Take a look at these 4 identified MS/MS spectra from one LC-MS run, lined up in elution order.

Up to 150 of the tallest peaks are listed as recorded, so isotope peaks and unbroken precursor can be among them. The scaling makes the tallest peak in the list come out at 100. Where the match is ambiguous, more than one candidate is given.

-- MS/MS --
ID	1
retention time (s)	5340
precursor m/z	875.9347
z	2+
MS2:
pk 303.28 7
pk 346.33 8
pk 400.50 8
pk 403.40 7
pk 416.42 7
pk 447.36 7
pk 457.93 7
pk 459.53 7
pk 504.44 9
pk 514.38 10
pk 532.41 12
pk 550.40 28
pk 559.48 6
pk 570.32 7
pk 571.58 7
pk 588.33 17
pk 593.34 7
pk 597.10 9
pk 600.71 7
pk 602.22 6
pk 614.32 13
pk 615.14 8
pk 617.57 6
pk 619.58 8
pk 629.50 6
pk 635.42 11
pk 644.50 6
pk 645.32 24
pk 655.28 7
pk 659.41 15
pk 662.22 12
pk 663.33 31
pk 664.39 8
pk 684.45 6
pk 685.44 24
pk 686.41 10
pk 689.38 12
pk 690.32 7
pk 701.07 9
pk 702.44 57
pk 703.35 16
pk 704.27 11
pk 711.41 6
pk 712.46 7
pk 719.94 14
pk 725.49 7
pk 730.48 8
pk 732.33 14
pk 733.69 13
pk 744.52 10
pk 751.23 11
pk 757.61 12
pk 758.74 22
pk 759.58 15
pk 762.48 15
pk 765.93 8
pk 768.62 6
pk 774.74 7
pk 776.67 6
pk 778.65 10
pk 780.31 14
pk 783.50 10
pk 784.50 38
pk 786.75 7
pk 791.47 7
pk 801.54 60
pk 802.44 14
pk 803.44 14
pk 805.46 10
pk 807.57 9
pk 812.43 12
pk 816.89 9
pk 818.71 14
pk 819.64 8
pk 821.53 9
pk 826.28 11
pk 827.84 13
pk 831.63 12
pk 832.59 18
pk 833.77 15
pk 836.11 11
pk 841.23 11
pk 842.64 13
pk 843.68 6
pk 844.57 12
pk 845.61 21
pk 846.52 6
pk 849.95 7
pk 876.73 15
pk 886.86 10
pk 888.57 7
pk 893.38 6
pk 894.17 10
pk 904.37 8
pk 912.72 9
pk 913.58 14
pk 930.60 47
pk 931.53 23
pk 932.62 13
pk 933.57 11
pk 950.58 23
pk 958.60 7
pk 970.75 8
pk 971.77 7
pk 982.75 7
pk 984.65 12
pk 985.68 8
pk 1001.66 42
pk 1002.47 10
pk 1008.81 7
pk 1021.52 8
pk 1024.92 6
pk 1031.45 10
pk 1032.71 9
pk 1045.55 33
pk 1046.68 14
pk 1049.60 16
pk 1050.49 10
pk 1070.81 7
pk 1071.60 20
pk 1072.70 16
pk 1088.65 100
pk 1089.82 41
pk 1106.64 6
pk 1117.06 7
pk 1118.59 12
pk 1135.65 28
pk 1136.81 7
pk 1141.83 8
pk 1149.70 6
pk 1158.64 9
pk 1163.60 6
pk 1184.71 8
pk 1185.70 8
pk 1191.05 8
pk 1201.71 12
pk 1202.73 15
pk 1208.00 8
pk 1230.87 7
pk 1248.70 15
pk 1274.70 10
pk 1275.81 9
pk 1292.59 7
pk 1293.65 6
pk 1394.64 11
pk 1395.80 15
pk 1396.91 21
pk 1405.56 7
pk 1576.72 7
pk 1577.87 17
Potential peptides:
  GFETDISAEVNEIK(+43.01)R - 0.90
Fragment matches:
| m/z | ion |
|---|---|
| 346.33 | y2 |
| 459.53 | y3 |
| 550.40 | b5 |
| 570.32 | y4-H2O |
| 588.33 | y4 |
| 635.42 | a6 |
| 645.32 | b6-H2O |
| 663.33 | b6 |
| 664.39 | b6 13C |
| 684.45 | y5-H2O |
| 685.44 | y5-NH3 |
| 686.41 | y5-NH3 13C |
| 702.44 | y5 |
| 703.35 | y5 13C |
| 732.33 | b7-H2O |
| 783.50 | y6-H2O |
| 784.50 | y6-NH3 |
| 801.54 | y6 |
| 802.44 | y6 13C |
| 821.53 | b8 |
| 913.58 | y7-NH3 |
| 930.60 | y7 |
| 931.53 | y7 13C |
| 950.58 | b9 |
| 1001.66 | y8 |
| 1002.47 | y8 13C |
| 1021.52 | a10 |
| 1049.60 | b10 |
| 1050.49 | b10 13C |
| 1071.60 | y9-NH3 |
| 1072.70 | y9-NH3 13C |
| 1088.65 | y9 |
| 1089.82 | y9 13C |
| 1163.60 | b11 |
| 1184.71 | y10-NH3 |
| 1201.71 | y10 |
| 1274.70 | b12-H2O |
| 1275.81 | b12-H2O 13C |
| 1292.59 | b12 |
| 1293.65 | b12 13C |
| 1576.72 | b14 |

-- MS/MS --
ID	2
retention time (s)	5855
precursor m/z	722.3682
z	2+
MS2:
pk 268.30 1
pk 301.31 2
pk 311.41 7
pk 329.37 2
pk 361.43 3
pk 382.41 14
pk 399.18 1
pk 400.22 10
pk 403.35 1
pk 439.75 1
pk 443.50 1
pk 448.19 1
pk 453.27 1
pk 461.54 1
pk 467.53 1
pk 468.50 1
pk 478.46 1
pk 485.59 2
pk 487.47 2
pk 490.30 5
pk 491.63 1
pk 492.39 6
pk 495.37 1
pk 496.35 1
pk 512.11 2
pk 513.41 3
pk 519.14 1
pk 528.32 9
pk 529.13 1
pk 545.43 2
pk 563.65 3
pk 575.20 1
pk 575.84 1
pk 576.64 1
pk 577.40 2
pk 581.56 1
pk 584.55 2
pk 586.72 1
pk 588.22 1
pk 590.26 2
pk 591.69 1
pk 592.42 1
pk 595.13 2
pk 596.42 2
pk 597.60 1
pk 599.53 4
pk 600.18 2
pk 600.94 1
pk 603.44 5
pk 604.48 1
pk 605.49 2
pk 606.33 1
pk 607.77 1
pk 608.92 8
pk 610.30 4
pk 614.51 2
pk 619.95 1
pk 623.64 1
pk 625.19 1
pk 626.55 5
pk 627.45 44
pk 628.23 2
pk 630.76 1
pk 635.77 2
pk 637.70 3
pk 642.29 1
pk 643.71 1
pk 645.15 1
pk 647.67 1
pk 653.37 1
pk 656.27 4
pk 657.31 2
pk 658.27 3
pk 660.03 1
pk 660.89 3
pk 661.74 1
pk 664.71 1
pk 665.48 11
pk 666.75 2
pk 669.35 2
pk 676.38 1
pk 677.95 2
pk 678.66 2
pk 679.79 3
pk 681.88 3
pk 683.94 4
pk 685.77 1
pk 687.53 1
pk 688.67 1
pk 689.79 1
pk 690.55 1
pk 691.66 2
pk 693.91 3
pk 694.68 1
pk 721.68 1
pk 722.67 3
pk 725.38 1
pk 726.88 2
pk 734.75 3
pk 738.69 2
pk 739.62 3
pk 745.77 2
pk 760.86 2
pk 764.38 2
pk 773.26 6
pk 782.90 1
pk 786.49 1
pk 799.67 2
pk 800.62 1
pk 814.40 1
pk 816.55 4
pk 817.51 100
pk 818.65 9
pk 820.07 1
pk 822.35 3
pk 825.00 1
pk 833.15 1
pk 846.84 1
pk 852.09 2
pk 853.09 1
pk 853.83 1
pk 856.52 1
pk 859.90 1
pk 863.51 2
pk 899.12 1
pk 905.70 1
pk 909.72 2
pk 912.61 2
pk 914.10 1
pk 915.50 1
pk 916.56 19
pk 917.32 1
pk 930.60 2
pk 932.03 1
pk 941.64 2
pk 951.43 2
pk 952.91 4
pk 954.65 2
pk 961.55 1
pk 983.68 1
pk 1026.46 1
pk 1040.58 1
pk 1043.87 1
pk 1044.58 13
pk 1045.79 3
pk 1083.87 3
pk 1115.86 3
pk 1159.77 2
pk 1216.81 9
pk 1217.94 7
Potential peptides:
  (+43.01)-AITAQVPDIMGER - 0.90
Fragment matches:
| m/z | ion |
|---|---|
| 301.31 | a3 |
| 311.41 | b3-H2O |
| 382.41 | b4-H2O |
| 400.22 | b4 |
| 492.39 | y4 |
| 528.32 | b5 |
| 529.13 | b5 13C |
| 608.92 | y11²⁺ |
| 610.30 | b6-NH3 |
| 627.45 | b6 |
| 665.48 | y12²⁺ |
| 817.51 | y7 |
| 818.65 | y7 13C |
| 916.56 | y8 |
| 1044.58 | y9 |
| 1216.81 | y11 |
| 1217.94 | y11 13C |

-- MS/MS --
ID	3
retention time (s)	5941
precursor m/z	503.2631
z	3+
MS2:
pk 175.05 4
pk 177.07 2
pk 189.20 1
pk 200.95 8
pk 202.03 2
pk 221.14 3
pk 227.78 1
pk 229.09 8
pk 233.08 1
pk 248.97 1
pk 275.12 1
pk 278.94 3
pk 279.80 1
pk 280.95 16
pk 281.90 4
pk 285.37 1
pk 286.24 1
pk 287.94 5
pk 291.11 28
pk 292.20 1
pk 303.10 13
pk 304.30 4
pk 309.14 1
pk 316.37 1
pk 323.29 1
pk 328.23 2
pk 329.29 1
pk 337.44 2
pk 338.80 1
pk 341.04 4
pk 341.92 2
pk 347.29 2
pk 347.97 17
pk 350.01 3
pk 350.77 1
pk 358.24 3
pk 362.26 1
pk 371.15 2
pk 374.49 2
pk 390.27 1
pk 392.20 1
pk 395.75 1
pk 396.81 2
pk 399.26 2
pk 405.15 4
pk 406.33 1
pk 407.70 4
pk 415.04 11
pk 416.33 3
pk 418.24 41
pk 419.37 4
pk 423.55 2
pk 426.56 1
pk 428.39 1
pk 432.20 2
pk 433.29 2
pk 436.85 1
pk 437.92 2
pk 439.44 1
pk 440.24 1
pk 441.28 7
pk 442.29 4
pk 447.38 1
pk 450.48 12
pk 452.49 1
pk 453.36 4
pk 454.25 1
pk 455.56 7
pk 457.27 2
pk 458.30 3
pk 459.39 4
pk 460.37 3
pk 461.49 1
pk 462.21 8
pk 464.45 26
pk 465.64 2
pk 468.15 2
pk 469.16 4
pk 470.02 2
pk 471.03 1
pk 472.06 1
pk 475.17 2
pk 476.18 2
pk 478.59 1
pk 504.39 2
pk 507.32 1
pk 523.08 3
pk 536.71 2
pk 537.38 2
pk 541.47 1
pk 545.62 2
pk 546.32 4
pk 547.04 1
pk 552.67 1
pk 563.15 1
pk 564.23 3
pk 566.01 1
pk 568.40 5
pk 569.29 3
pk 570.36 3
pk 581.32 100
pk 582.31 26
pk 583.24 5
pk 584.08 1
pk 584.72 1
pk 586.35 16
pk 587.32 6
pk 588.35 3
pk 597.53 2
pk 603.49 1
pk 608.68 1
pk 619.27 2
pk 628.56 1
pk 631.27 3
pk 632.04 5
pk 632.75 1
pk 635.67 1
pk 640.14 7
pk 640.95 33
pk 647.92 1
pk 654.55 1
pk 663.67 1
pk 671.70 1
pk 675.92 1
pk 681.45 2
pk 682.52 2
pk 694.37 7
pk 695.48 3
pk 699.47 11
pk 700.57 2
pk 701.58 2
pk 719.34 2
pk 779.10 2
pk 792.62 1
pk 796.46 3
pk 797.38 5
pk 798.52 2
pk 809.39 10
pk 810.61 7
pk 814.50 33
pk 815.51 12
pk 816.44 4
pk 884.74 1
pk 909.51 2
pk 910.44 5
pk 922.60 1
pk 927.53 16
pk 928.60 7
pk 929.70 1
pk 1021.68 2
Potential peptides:
  DLSK(+43.01)VLDIYDQR - 0.85
Fragment matches:
| m/z | ion |
|---|---|
| 175.05 | y1 |
| 229.09 | b2 |
| 291.11 | y4²⁺ |
| 303.10 | y2 |
| 347.97 | y5²⁺ |
| 407.70 | b7²⁺ |
| 418.24 | y3 |
| 419.37 | y3 13C |
| 464.45 | b8²⁺ |
| 564.23 | y4-NH3 |
| 581.32 | y4 |
| 582.31 | y4 13C |
| 586.35 | b5 |
| 587.32 | b5 13C |
| 694.37 | y5 |
| 695.48 | y5 13C |
| 699.47 | b6 |
| 700.57 | b6 13C |
| 796.46 | b7-H2O |
| 809.39 | y6 |
| 814.50 | b7 |
| 815.51 | b7 13C |
| 909.51 | b8-H2O |
| 927.53 | b8 |
| 928.60 | b8 13C |

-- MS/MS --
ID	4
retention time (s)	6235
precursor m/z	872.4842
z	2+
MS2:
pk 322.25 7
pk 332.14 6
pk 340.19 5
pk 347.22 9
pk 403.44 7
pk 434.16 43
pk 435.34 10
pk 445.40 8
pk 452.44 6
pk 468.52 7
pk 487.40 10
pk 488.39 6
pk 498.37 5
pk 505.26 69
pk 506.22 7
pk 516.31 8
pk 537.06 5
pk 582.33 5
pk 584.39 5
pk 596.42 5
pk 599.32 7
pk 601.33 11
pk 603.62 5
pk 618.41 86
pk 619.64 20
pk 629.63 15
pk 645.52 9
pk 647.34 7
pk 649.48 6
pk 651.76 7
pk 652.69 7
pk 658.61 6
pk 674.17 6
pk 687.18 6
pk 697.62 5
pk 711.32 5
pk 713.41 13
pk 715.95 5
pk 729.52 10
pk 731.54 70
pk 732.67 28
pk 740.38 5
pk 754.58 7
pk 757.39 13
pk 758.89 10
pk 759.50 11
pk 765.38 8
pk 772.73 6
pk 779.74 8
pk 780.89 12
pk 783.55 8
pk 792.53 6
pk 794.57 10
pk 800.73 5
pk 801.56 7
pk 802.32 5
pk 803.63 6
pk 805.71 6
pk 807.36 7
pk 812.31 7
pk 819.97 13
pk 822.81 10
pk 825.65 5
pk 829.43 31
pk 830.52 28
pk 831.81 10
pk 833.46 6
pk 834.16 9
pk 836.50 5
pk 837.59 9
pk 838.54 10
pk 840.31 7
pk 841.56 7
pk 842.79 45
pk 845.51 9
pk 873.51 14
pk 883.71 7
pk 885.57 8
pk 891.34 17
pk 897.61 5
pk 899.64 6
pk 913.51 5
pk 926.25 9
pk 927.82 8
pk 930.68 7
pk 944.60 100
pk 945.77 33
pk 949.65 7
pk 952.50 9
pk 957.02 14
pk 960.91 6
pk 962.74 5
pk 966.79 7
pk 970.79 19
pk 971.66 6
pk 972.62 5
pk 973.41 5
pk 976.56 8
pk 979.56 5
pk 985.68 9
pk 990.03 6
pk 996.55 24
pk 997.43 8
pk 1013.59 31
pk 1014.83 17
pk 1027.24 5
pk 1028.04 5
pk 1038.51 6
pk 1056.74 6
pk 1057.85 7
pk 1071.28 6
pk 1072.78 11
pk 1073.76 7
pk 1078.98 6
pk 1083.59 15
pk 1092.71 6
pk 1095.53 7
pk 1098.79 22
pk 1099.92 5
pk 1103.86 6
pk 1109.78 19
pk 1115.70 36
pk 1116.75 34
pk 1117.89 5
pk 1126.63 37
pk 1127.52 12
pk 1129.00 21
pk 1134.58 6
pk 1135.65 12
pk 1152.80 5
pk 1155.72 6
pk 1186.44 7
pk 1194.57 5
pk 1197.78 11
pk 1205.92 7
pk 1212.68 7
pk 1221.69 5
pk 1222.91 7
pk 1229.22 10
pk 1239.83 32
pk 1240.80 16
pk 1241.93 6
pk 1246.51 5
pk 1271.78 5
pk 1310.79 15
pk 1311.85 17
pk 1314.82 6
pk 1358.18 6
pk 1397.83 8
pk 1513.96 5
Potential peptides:
  AISDEIK(+43.01)NVIIASATR - 0.90
Fragment matches:
| m/z | ion |
|---|---|
| 347.22 | y3 |
| 434.16 | y4 |
| 435.34 | y4 13C |
| 487.40 | y5-H2O |
| 505.26 | y5 |
| 506.22 | y5 13C |
| 516.31 | b5 |
| 601.33 | a6 or y6-NH3 |
| 618.41 | y6 |
| 713.41 | y7-H2O |
| 731.54 | y7 |
| 732.67 | y7 13C |
| 830.52 | y8 |
| 944.60 | y9 |
| 945.77 | y9 13C |
| 996.55 | b9-NH3 |
| 997.43 | b9-NH3 13C |
| 1013.59 | b9 |
| 1115.70 | y10 |
| 1126.63 | b10 |
| 1127.52 | b10 13C |
| 1221.69 | b11-H2O |
| 1239.83 | b11 |
| 1240.80 | b11 13C |
| 1310.79 | b12 |
| 1397.83 | b13 |

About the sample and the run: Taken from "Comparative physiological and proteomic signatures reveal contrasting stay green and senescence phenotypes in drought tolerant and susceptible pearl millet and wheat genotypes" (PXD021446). Organisms in this study: Triticum aestivum and [Pennisetum] glaucum subsp. monodii. Comparative physiological and proteomic study of drought stress responses in drought-tolerant and susceptible genotypes of pearl millet (843-22B, ICTP8203) and wheat (White Fife, TRI 5630). Roots, leaves and seeds were collected from well-watered control and drought-stressed plants with four biological replicates per condition to define stay-green and senescence proteome signatures. Recorded for this sample: extract: total protein, SDS-PAGE pre-fractionated, in-gel tryptic digest. The digestion used trypsin. Instrument: LTQ Orbitrap Elite; fragmentation: CID. Fragment m/z values are accurate only to about 0.5.